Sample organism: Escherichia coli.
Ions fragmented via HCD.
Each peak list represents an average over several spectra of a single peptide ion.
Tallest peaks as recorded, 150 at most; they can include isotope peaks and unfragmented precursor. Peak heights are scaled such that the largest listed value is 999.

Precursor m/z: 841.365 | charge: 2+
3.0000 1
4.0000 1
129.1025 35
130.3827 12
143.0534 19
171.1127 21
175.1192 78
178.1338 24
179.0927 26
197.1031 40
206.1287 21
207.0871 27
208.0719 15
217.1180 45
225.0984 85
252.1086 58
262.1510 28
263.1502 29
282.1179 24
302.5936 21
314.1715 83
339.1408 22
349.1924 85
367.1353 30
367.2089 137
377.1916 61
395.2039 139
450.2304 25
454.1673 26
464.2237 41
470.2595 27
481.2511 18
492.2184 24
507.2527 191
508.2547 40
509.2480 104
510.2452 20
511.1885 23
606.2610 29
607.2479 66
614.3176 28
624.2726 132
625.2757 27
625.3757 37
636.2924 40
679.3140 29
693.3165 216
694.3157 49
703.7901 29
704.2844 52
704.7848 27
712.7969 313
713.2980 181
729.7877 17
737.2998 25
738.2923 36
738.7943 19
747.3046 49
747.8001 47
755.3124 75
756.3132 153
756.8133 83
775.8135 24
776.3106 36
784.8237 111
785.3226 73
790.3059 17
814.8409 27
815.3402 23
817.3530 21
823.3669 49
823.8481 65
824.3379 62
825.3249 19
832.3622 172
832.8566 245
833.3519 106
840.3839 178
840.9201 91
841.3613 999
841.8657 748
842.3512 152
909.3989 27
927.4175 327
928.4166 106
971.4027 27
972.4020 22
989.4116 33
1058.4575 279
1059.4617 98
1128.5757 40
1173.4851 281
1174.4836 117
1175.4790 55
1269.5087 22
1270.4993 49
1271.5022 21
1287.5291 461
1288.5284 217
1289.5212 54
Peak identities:
- 175.12: y1
- 262.15: y2
- 450.23: y4
- 507.25: y5
- 636.29: y6
- 693.32: y7
- 927.42: y9
- 1058.46: y10
- 1173.49: y11
- 1287.53: y12
- 712.80: y13 2+
- 756.31: y14 2+
- 784.82: y15 2+
- 171.11: b2
- 395.20: b4
- 509.25: b5
- 624.27: b6
- 755.31: b7
- 989.41: b9
- 909.40: y9-H2O
- 1269.51: y12-H2O
- 1270.50: y12-NH3
- 703.79: y13-H2O 2+
- 704.28: y13-NH3 2+
- 747.30: y14-H2O 2+
- 775.81: y15-H2O 2+
- 776.31: y15-NH3 2+
- 377.19: b4-H2O
- 492.22: b5-NH3
- 606.26: b6-H2O
- 607.25: b6-NH3
- 737.30: b7-H2O
- 738.29: b7-NH3
- 824.34: b8-H2O
- 825.32: b8-NH3
- 971.40: b9-H2O
- 367.21: a4
- 481.25: a5
- 832.36: p-H2O 2+
- 832.86: p-NH3 2+
- 841.36: p 2+
- 197.10: SH-CO internal
- 207.09: SH-H2O internal
- 225.10: SH internal
- 252.11: HN internal
- 282.12: GSH internal
- 339.14: SHN internal
- 367.14: HND internal
- 454.17: SHND internal
- 508.25: y5 13C
- 510.25: b5 13C
- 625.28: b6 13C
- 694.32: y7 13C
- 704.78: y13-NH3 2+ 13C
- 713.30: y13 2+ 13C
- 747.80: y14-H2O 2+ 13C
- 756.81: y14 2+ 13C
- 785.32: y15 2+ 13C
- 833.35: p-NH3 2+ 13C
- 841.87: p 2+ 13C
- 928.42: y9 13C
- 972.40: b9-H2O 13C
- 1059.46: y10 13C
- 1174.48: y11 13C
- 1175.48: y11 13C2
- 1271.50: y12-NH3 13C
- 1288.53: y12 13C
- 1289.52: y12 13C2
Peptide matches:
* LGSHNDMSFGEGTSSR | 0.99
Calculated monoisotopic mass: 1680.7162 Da | Backbone bonds with an ion: 13 of 15